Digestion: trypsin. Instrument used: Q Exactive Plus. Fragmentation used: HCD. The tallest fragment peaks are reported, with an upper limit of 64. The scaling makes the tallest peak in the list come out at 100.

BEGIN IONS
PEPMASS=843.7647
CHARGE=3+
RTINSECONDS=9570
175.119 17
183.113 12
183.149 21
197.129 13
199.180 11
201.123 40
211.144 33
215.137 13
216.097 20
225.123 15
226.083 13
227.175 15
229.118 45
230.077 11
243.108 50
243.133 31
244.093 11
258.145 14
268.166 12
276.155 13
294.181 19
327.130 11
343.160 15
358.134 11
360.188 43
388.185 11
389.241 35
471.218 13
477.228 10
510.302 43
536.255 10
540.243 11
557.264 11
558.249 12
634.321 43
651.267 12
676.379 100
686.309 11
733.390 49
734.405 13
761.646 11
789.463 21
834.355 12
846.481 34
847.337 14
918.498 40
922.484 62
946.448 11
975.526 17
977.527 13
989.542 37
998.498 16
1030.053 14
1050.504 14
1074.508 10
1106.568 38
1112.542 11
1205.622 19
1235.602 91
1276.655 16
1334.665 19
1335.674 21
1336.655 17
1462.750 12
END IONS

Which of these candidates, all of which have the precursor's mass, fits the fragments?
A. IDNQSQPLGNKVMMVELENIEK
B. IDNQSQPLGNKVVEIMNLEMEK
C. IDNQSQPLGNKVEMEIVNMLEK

Candidate C. A count of matched b and y ions gives 11 for A, 10 for B and 16 for C.

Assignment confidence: 99%
Labelled peaks:
* 276.155 = y2
* 389.241 = y3
* 634.321 = y5
* 733.390 = y6
* 846.481 = y7
* 975.526 = y8
* 1106.568 = y9
* 1235.602 = y10
* 1334.665 = y11
* 1462.750 = y12
* 922.484 = y16 2+
* 229.118 = b2
* 343.160 = b3
* 471.218 = b4
* 558.249 = b5
* 686.309 = b6
* 258.145 = y2-H2O
* 540.243 = b5-H2O
* 1276.655 = b12-H2O
* 201.123 = a2
* 183.149 = internal PL-CO
* 211.144 = internal PL
* 215.137 = internal EI-CO
* 216.097 = internal QS
* 225.123 = internal EI-H2O
* 230.077 = internal DN
* 243.108 = internal NQ
* 243.133 = internal EI
* 268.166 = internal PLG
* 358.134 = internal DNQ
* 510.302 = internal PLGNK
* 1335.674 = y11 isotope